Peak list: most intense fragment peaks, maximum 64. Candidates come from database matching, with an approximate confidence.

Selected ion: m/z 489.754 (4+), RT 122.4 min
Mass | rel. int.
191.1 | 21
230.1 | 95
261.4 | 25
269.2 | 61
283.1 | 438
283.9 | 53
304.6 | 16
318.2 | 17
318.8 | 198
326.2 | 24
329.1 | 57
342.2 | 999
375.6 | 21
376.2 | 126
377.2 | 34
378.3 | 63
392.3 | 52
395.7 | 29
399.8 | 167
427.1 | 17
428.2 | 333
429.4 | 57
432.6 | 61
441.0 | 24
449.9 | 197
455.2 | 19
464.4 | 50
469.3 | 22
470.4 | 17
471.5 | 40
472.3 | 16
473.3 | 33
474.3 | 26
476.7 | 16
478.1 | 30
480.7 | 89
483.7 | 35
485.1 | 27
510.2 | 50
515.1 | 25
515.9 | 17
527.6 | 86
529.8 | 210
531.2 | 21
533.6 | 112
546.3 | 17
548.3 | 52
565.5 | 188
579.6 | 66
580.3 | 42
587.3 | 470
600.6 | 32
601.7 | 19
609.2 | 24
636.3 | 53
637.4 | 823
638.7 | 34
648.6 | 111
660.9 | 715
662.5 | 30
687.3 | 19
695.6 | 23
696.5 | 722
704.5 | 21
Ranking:
#1 (+229.16)-VVHAFDMEDLGDK(+229.16) plus a sodium ion in place of a proton (+21.982 Da), site not determined: 0.90
Source protein: CDGSH iron-sulfur domain-containing protein 1 (Cisd1, Q91WS0)
Residues: 56-68
Taxon: Mus musculus
Precursor neutral mass: 1954.987 Da
Fragment assignments:
ion	m/z
b3 2+	283.1
b4 2+	318.8
b1	329.1
y1	376.2
y1 iso1	377.2
y5 2+	399.8
b2	428.2
b2 iso1	429.4
b6 2+	449.9
y7 2+	529.8
y3	548.3
y8 2+	587.3
b4	636.3
b9 2+	648.6
y9 2+	660.9
y10 2+	696.5

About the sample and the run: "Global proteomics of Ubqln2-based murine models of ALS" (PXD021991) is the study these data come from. The study covers Homo sapiens and Mus musculus. The sample: material: hippocampus; tmt channels: Ubqln2 knockout and wild type littermates mixed; method: TMT10-plex SPS-MS3, Orbitrap Fusion; fraction: 4. Enzymatic digestion was performed using trypsin. Fragmentation was carried out by CID. MS2 resolution: low (0.5 m/z tolerance).